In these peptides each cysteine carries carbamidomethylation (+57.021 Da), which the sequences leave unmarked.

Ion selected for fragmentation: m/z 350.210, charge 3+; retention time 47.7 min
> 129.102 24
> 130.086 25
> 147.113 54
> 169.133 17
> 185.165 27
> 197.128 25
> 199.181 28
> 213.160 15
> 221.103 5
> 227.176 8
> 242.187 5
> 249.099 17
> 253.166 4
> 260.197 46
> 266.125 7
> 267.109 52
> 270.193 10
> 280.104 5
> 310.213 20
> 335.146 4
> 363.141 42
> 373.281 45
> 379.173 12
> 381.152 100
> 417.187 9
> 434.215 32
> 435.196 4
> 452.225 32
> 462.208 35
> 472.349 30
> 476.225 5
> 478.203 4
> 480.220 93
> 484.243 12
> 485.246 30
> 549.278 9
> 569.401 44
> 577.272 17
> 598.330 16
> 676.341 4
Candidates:
1. EHNVPVIIK, almost certain, 99%
Theoretical neutral mass: 1047.6077 Da; Explained intensity: 84%; Backbone bonds with an ion: 7 of 8; Stretches of unproven order: E1-H2
Labelled peaks: 129.102 is y(1)-18; 130.086 is y(1)-17; 147.113 is y(1); 169.133 is VP-28 internal; 185.165 is VI-28 internal; 197.128 is VP internal; 199.181 is II-28 internal; 213.160 is VI internal; 227.176 is II internal; 242.187 is y(2)-18; 249.099 is b(2)-18; 260.197 is y(2); 267.109 is b(2); 310.213 is PVI internal; 363.141 is b(3)-18; 373.281 is y(3); 381.152 is b(3); 452.225 is a(4); 462.208 is b(4)-18; 472.349 is y(4); 480.220 is b(4); 549.278 is a(5); 569.401 is y(5); 577.272 is b(5); 676.341 is b(6)

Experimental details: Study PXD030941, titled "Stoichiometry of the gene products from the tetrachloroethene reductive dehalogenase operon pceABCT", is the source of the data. The proteins had been digested by trypsin. The mass spectrometer used for acquisition was Orbitrap Exploris 480.